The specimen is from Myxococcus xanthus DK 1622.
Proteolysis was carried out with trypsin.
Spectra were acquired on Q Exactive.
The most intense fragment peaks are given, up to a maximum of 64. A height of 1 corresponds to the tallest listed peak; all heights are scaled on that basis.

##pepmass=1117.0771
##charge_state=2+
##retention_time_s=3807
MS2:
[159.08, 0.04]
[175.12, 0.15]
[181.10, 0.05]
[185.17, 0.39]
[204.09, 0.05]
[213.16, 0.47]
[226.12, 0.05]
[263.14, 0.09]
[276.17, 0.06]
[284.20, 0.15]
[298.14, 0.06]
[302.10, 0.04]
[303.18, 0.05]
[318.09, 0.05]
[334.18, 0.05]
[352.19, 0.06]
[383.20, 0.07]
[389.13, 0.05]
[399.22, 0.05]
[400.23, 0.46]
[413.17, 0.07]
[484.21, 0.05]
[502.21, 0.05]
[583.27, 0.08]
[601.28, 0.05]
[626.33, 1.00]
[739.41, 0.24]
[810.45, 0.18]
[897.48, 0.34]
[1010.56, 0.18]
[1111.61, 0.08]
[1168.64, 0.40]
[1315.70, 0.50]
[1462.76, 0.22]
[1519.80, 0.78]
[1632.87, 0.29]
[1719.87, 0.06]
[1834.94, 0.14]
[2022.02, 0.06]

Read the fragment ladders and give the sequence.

The precursor at m/z 1117.0771, charge 2+, has a neutral mass of 2232.140 Da.

From a start of water plus a proton (19.018), the y ions read from the C-terminal end:
y1 175.12: +156.10 = R
y2 303.18: +128.06 = Q
y3 400.23: +97.05 = P
y5 626.33: +226.10 = possibly E + P
y6 739.41: +113.08 = L/I
y7 810.45: +71.04 = A
y8 897.48: +87.03 = S
y9 1010.56: +113.08 = L/I
y10 1111.61: +101.05 = T
y11 1168.64: +57.03 = G
y12 1315.70: +147.06 = F
y13 1462.76: +147.06 = F
y14 1519.80: +57.04 = G
y15 1632.87: +113.07 = L/I
y17 1834.94: +202.07 = possibly A + M, or D + S
The whole peptide (MH+) lies 398.21 above the last y ion, matching an unresolved gap

The b series is read from the N-terminus and starts from a proton (1.007):
b2 213.16: +212.15 = possibly L/I + V
b3 284.20: +71.04 = A
b4 399.22: +115.02 = D
b6 601.28: +202.06 = possibly A + M, or D + S

What the steps support is {212.15}AD{202.06}LGFFGTLSAL{226.10}PQR; they leave the rest open. Each L may be isoleucine.

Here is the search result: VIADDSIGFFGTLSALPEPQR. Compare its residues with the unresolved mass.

212.15 Da is VI, whose residues add up to 212.152.
202.06 Da is DS, whose residues add up to 202.059.
226.10 Da is PE, whose residues add up to 226.095.
Peptide mass: 2232.143 Da (calculated).

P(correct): 0.99
Matched peaks:
159.08 internal GT
175.12 y1
185.17 a2
213.16 b2
226.12 internal PQ
284.20 b3
302.10 internal ADD
303.18 y2
318.09 internal DDS
383.20 y3-NH3
389.13 internal ADDS
399.22 b4
400.23 y3
583.27 b6-H2O
601.28 b6
626.33 y5
739.41 y6
810.45 y7
897.48 y8
1010.56 y9
1111.61 y10
1168.64 y11
1315.70 y12
1462.76 y13
1519.80 y14
1632.87 y15
1834.94 y17